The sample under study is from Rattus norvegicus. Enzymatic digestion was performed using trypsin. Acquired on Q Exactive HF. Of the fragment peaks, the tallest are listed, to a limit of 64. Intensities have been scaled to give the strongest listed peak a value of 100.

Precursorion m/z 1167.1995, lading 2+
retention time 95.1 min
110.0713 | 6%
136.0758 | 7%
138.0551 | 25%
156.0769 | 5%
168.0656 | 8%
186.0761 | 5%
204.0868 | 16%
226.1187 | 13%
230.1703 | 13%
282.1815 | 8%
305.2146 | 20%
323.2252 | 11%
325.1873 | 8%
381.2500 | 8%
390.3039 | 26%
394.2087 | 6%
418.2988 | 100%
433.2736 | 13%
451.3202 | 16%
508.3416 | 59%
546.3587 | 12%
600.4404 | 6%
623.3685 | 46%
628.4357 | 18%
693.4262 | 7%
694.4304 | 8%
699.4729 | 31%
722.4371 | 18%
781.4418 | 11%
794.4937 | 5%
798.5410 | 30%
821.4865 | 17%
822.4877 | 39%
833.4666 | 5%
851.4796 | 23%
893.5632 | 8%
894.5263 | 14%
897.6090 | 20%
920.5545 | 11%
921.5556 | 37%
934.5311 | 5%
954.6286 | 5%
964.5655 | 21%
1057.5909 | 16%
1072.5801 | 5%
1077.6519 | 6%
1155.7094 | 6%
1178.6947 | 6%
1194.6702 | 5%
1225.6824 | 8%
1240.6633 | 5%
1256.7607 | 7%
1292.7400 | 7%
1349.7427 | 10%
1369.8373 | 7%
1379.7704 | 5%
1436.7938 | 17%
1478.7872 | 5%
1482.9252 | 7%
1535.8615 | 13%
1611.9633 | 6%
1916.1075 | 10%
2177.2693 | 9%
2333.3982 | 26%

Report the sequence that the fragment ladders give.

Precursor m/z 1167.1995, charge 2+, neutral mass 2332.384 Da.

y series, read from the C-terminus, starting from water plus a proton (19.018):
y1 451.3202: +432.3024 = K(+304.21)
y2 508.3416: +57.0214 = G
y3 623.3685: +115.0269 = perhaps D
y4 722.4371: +99.0686 = V
y5 851.4796: +129.0425 = E
y6 964.5655: +113.0859 = L/I
y7 1077.6519: +113.0864 = L/I
y8 1178.6947: +101.0428 = T
y9 1292.7400: +114.0453 = N
y10 1379.7704: +87.0304 = S
y11 1436.7938: +57.0234 = G
y12 1535.8615: +99.0677 = V
y? 1916.1075: +380.2460 = residues left unassigned
Between the last y ion and the whole peptide (MH+): 417.28 = L/I with the terminal +304.21

Reading the b ions from the N-terminus, with a proton (1.007) as the start:
b1 418.2988: +417.2915 = L/I with the terminal +304.21
b3 628.4357: +210.1369 = maybe L/I + P; order not shown
b4 699.4729: +71.0372 = A
b5 798.5410: +99.0681 = V
b6 897.6090: +99.0680 = V
b7 954.6286: +57.0196 = G
b9 1155.7094: +201.0808 = maybe N + S; order not shown
b10 1256.7607: +101.0513 = T
b11 1369.8373: +113.0766 = L/I
b12 1482.9252: +113.0879 = L/I
b13 1611.9633: +129.0381 = E

Putting the steps together: (+304.21)-L{210.1369}AVVGSNTLLEV{115.0269}GK(+304.21). This is not a full sequence. L = Leu or Ile.

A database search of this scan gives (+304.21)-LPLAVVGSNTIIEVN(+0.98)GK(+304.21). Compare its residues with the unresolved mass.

210.1369: PL, 210.137 by calculation
115.0269: N(+0.98), 115.027 by calculation
Whole peptide: calculated 2332.386 Da, measured 2332.384.

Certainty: 99%
Annotation: internal PLA at 282.1815, whole tag at 305.2146, internal PLAV at 381.2500, a1 at 390.3039, b1 at 418.2988, y1 at 451.3202, y2 at 508.3416, a3 at 600.4404, y3 at 623.3685, b3 at 628.4357, b4 at 699.4729, y4 at 722.4371, b5 at 798.5410, y5-H2O at 833.4666, y5 at 851.4796, b6 at 897.6090, b7 at 954.6286, y6 at 964.5655, y7 at 1077.6519, b9 at 1155.7094, y8 at 1178.6947, b10 at 1256.7607, y9 at 1292.7400, b11 at 1369.8373, y10 at 1379.7704, y11 at 1436.7938, b12 at 1482.9252, y12 at 1535.8615, b13 at 1611.9633, y16 at 1916.1075, prec at 2333.3982